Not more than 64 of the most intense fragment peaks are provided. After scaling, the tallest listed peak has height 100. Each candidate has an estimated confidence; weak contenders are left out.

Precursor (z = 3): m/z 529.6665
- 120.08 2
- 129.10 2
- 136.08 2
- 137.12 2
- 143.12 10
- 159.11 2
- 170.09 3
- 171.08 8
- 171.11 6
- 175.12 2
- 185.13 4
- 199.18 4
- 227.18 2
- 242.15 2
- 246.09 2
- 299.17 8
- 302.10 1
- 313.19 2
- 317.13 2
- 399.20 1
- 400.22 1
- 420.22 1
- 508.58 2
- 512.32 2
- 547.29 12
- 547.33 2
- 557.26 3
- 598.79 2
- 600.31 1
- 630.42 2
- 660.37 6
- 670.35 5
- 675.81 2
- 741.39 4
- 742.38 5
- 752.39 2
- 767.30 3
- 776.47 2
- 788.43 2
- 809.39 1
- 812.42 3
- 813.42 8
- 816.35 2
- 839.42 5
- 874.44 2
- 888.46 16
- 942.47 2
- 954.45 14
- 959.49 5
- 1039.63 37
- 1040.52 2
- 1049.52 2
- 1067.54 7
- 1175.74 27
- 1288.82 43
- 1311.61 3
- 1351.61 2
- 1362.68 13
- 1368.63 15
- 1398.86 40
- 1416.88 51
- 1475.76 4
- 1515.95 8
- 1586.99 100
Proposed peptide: AVQLK[+8.0142]PR[+10.0083]PPQGLVR[+10.0083] 99%
Error: +0.1 ppm; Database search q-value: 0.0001; Protein match: Mannosyl-oligosaccharide glucosidase (MOGS, Q13724); Position in protein: 661-674; Taxon: Homo sapiens; Observed mass: 1585.978 Da
Peak identities:
y1: 185.13
y7: 776.47
y9: 1039.63
y10: 1175.74
y11: 1288.82
y12: 1416.88
y13: 1515.95
b2: 171.11
b3: 299.17
a2: 143.12
p: 1586.99

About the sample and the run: The sample was obtained from Homo sapiens. Experimental condition: strain: Jurkat T cells with heavy-labelled Raji B cells; material: PD-1-OST affinity-purified complexes from cell lysate; extract: Strep-Tactin affinity purification. Cleaved with trypsin. Spectra were acquired on Orbitrap Fusion Lumos. Where isotope peaks gave a fragment's charge, it was converted to its singly charged m/z.